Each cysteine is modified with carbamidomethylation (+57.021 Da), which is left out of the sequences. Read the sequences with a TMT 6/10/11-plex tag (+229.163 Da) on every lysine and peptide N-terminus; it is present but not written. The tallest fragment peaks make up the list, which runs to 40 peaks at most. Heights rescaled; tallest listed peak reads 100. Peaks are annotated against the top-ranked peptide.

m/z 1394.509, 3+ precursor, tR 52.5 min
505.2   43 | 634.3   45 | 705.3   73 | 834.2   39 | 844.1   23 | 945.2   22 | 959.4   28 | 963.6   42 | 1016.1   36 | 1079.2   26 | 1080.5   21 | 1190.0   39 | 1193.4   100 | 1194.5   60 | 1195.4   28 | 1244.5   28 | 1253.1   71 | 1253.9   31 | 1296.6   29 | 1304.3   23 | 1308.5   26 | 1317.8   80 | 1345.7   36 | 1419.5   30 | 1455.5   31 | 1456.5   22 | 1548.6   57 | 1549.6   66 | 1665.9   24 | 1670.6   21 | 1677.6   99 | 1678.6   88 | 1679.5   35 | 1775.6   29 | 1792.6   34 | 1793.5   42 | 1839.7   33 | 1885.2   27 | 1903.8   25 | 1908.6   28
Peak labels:
y2: 505.2
y3: 634.3
y4: 705.3
y5: 834.2
b6: 844.1
y6-18 or b15-18^2+: 945.2
b7: 959.4
y6: 963.6
y15^2+: 1016.1
y16^2+: 1080.5
y8: 1193.4
y8 isotope: 1194.5
y19^2+: 1253.1
b10: 1304.3
y20-18^2+: 1308.5
y20^2+: 1317.8
b11: 1419.5
y10: 1455.5
y10 isotope: 1456.5
b12: 1548.6
b12 isotope: 1549.6
b27-18^2+ or b27-17^2+: 1665.9
b13: 1677.6
b13 isotope: 1678.6
b14-17: 1775.6
b14: 1792.6
b14 isotope: 1793.5
b31^2+: 1903.8
Peptide call: LAADEDDDDDDEEDDDEDDDDDDFDDEEAEEK, confident
Molecular formula: C158[13C]8H235N35[15N]2O89 | Monoisotopic mass: 4180.5209 Da | Share of listed intensity explained: 78% | Backbone bonds with an ion: 17 of 31 | Source protein: Nucleophosmin (NPM1, P06748) | Protein's organism: Homo sapiens

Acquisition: The sample derives from Homo sapiens. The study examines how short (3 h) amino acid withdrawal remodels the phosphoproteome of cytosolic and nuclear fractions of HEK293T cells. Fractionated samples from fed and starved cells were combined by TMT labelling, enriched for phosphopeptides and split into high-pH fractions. Sample conditions: strain: HEK293T; material: cells; extract: phosphopeptide enrichment (Fe-NTA); fraction: 2. The digest was prepared with trypsin. Mass spectrometer Orbitrap Fusion Lumos, fragmentation CID. The fragment scans are low resolution (about ±0.5 m/z).